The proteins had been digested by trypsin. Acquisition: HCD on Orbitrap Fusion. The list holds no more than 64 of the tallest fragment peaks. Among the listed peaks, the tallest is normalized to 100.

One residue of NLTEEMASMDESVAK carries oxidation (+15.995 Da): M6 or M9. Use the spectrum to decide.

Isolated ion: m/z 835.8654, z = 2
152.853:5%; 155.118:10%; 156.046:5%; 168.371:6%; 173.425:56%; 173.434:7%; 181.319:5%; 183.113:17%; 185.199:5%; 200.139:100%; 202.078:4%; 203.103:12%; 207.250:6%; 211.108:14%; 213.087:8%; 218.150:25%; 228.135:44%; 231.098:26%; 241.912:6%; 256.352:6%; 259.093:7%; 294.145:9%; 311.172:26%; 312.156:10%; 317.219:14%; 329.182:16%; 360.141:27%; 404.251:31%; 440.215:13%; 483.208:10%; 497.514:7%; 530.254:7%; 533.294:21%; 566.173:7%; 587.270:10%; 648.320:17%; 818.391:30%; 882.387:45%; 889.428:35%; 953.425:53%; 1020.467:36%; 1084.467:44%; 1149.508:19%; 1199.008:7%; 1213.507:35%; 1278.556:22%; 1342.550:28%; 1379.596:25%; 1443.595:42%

Take y8 at 882.387 and y9 at 953.425: this evidence fits M9 and not M6. The site of modification is M9; the peptide is NLTEEMASM[+15.9949]DESVAK.

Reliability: fairly confident
Runners-up: NLTEEMSSMDESVAK (doubtful)
Fragment ions for the first candidate: 218.150 y2 +AK, 317.219 y3 +V, 404.251 y4 +S, 533.294 y5 +E, 648.320 y6 +D, 882.387 y8 +SM[+15.9949], 953.425 y9 +A, 1084.467 y10 +M, 1213.507 y11 +E, 1342.550 y12 +E, 1443.595 y13 +T, 228.135 b2 +NL, 329.182 b3 +T, 587.270 b5 +EE, 818.391 y8-CH4SO, 889.428 y9-CH4SO, 1020.467 y10-CH4SO, 1149.508 y11-CH4SO, 1278.556 y12-CH4SO, 1379.596 y13-CH4SO, 211.108 b2-NH3, 311.172 b3-H2O, 312.156 b3-NH3, 440.215 b4-H2O, 200.139 a2, 203.103 TE-CO internal, 213.087 TE-H2O internal, 231.098 TE internal, 259.093 EE internal, 360.141 TEE internal